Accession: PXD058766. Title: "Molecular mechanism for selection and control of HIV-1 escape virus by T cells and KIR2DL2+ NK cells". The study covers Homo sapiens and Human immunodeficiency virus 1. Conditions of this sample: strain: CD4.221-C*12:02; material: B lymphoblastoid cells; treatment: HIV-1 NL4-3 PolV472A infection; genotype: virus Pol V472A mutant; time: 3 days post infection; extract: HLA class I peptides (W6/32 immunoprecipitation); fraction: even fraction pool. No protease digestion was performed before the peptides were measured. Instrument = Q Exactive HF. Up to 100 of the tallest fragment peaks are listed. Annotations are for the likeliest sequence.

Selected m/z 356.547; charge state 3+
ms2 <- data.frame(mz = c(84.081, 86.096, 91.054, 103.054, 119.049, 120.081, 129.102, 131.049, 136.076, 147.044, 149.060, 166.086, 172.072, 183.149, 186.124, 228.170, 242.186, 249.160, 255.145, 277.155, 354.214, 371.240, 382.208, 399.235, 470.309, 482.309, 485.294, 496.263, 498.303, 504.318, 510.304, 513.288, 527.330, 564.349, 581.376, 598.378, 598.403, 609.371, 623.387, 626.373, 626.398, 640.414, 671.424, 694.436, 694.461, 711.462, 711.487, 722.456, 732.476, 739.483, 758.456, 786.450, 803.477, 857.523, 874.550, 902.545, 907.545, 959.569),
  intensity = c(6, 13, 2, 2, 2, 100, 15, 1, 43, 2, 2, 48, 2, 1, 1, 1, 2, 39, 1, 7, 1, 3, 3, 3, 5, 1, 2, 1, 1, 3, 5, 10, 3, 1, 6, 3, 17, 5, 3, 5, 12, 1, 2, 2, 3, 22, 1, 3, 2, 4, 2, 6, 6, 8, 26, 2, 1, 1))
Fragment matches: 84.08 (immonium K-NH3) | 86.10 (immonium L/I) | 120.08 (immonium F) | 136.08 (immonium Y) | 166.09 (y(1)) | 172.07 (int GN) | 186.12 (int KG) | 228.17 (int KV) | 242.19 (int LK) | 249.16 (a(2)) | 277.16 (b(2)) | 399.24 (int VKGN) | 504.32 (b(4)) | 671.42 (b(6)-H2O) | 786.45 (b(7)-NH3) | 803.48 (b(7)) | 874.55 (a(8)) | 902.55 (b(8))
Possible sequences:
1) YLKVKGNVF (0.95)
PTMs: none
Theoretical neutral mass: 1066.6175 Da
Cleavages seen: 4 of 8
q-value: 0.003
Protein match: Large ribosomal subunit protein eL19 (RPL19, P84098)
Residues: 124-132
Organism: Homo sapiens
Precursor neutral mass: 1066.619 Da